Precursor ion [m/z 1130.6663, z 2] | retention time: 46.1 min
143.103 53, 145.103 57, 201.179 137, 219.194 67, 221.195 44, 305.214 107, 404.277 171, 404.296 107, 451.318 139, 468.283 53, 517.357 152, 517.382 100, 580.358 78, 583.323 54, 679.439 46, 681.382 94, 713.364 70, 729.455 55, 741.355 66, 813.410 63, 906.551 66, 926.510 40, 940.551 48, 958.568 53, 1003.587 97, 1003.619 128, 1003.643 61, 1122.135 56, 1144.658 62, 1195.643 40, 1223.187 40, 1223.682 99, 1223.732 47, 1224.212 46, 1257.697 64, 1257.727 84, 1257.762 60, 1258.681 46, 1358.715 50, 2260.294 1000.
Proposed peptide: (+304.21)-VLPN(+0.98)GTAWIPNLVEK(+304.21) (prob. 0.95)
Modifications: an iTRAQ 8-plex tag on the N-terminus, deamidation on N4 and an iTRAQ 8-plex tag on K15; Calculated monoisotopic mass: 2259.3088 Da; Error: +4.1 ppm; Share of listed intensity explained: 30%; Backbone bonds with an ion: 9 of 14; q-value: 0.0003; Protein's organism: Arachis hypogaea; Precursor neutral mass: 2259.318 Da
Fragment ions:
451.318  y1
580.358  y2
679.439  y3
906.551  y5
1003.619  y6
404.277  b1
517.357  b2
729.455  b4
958.568  b7
1257.727  b9
940.551  b7-H2O
1122.135  parent-NH3^2+
305.214  intact tag

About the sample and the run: Taxonomy: Arachis hypogaea. Sample conditions: run type: fraction series; material: shell; extract: high-pH reversed-phase peptide fraction; itraq channels: mixed treatment conditions. The proteins had been digested by trypsin. Instrument used: TripleTOF 5600.